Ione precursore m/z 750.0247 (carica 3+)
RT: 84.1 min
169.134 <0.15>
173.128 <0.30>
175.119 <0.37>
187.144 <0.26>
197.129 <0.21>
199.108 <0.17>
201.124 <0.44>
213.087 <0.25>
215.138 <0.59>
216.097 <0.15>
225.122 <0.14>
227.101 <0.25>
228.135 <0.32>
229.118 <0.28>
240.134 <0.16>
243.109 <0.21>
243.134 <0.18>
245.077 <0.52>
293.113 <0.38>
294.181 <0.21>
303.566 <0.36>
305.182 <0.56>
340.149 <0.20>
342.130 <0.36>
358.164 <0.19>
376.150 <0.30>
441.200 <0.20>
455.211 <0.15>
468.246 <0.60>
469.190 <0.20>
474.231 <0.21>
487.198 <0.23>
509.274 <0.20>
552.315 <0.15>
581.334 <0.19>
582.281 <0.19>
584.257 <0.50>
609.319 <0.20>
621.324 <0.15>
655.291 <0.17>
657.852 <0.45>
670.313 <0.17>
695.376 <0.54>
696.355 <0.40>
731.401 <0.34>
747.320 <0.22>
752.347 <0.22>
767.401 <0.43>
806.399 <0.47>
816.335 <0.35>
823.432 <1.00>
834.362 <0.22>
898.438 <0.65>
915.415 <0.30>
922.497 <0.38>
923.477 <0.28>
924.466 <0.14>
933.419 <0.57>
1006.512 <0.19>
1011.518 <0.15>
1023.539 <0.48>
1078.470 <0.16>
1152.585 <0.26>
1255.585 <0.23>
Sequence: YPEDLESVYETVQNIYSAK (confidence 98%)
Mods: none
Elemental formula: C101H150N22O36
Precursor mass error: -2.7 ppm
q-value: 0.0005
Protein: F-box protein 21 (FBXO21, A0AAA9SK64)
Measured neutral mass: 2247.052 Da
Residues whose order the peaks leave open: Y1-E6, S17-K19
Identified fragments: y3 = 305.182, y4 = 468.246, y5 = 581.334, y6 = 695.376, y7 = 823.432, y8 = 922.497, y9 = 1023.539, y10 = 1152.585, b6 = 747.320, b7 = 834.362, b8 = 933.419, y2-17 = 201.124, y7-17 = 806.399, y9-17 = 1006.512, b2-18 = 243.109, b7-18 = 816.335, b8-18 = 915.415, b9-18 = 1078.470, int EDL-18 = 340.149, int PED = 342.130, int EDL = 358.164, int PEDL = 455.211, int PEDLE = 584.257

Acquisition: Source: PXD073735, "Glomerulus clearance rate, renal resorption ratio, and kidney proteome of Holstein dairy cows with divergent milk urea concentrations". Sample origin: Bos taurus. Experimental condition: strain: German Holstein; material: kidney cortex and medulla; medium: total mixed ration, 15% crude protein. Protease: trypsin. Mass spectrometer used: Q Exactive HF.